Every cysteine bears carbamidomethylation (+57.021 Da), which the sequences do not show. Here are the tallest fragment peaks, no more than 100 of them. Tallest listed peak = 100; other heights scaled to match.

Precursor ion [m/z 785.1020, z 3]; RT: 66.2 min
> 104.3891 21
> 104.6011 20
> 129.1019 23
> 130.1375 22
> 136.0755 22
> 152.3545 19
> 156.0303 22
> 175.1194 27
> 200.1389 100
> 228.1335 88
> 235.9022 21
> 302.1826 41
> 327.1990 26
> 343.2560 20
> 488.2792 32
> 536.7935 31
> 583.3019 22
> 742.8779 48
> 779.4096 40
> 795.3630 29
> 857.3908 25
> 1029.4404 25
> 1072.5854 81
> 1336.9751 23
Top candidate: NIVIATGSEVSPLPPVPVHNAGGK
Reliability: strong, 90%
Chemical formula: C105H173N29O32 | Bond coverage: 6 of 23 | Measured neutral mass: 2352.284 Da | Order taken from the database: N1-I2, I4-L13, P15-V16, P17-V18, H19-K24
Ions assigned: a2 200.1389, b2 228.1335, y11 1072.5854, y8 779.4096, y10++ 488.2792, y11++ 536.7935, b3 327.1990, y1-H2O 129.1019, y6 583.3019

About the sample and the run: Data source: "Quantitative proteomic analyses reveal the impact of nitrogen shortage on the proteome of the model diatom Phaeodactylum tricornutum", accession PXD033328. Source species: Phaeodactylum tricornutum. Cleaved with trypsin. Spectra from Q Exactive HF, fragmentation method HCD.